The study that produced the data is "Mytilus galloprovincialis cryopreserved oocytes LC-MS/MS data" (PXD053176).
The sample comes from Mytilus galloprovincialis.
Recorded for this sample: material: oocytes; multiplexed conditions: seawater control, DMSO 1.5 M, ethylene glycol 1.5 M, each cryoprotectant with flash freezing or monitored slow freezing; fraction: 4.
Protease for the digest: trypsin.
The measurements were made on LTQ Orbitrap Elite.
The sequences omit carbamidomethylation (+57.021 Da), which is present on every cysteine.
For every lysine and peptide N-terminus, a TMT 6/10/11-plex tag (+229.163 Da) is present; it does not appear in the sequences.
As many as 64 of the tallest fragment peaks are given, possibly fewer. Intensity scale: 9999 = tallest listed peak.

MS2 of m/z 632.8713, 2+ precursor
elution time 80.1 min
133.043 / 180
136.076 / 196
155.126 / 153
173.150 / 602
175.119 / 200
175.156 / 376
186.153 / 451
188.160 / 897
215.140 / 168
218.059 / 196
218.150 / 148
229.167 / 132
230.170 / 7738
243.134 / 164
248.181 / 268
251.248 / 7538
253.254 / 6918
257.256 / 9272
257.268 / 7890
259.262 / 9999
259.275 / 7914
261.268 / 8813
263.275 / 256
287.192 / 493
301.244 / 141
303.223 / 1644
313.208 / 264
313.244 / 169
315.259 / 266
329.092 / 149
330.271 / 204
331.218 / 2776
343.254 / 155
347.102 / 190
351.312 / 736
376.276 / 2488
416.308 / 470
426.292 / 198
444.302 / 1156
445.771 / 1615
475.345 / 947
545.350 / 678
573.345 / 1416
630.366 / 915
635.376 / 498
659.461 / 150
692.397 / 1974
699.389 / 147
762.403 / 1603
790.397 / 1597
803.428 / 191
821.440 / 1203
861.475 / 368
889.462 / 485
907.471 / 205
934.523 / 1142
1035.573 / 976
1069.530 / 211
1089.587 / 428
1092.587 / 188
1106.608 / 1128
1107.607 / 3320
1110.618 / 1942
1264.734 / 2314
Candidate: TLEGCVK (0.99)
Molecular formula: C49[13C]8H99N11[15N]2O16S; Error: +1.4 ppm; Backbone bonds with an ion: 6 of 6; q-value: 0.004; Source protein: ADP-ribosylation factor-binding protein GGA (MGAL_10B002158, A0A8B6GKH9); Taxon: Mytilus galloprovincialis; Observed mass: 1263.728 Da; Order not shown by the fragments: none
What each peak is:
230.170,tag ion
331.218,b1
376.276,y1
1264.734,p
692.397,y4
303.223,a1
762.403,a5
790.397,b5
573.345,b3
821.440,y5
444.302,b2
934.523,y6
475.345,y2
630.366,b4
545.350,a3
635.376,y3
889.462,b6
416.308,a2
861.475,a6
426.292,b2-H2O
803.428,y5-H2O
133.043,C(cam) immonium